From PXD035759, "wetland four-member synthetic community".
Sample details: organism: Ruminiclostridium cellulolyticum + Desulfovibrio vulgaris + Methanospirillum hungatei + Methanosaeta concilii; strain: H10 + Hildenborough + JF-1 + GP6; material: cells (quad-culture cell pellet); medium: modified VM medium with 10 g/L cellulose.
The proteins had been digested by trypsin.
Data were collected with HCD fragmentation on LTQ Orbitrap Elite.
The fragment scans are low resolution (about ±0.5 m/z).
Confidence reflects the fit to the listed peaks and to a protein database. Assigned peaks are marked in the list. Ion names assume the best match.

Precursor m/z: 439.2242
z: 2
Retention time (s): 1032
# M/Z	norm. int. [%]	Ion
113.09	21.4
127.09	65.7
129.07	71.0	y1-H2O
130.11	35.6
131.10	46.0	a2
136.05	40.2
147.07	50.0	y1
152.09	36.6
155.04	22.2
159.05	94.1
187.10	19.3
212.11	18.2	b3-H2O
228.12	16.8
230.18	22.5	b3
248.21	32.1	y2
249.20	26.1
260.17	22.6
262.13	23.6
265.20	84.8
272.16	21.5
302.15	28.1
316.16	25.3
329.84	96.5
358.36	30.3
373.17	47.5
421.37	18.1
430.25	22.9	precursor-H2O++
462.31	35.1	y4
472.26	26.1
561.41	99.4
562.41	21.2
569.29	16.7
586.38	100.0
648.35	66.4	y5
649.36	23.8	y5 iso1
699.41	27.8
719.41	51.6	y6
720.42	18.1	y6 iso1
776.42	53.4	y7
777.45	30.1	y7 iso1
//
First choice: TGAWDVTK (99%)
Mods: none
Theoretical neutral mass: 876.4341 Da
Error: -0.3 ppm
Matched intensity: 34%
Bonds covered: 6 of 7
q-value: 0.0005
Source protein: Iron-containing alcohol dehydrogenase (Ccel_0894, B8I8N3)
Organism: Ruminiclostridium cellulolyticum
Order not fixed by the main ion series: D5-V6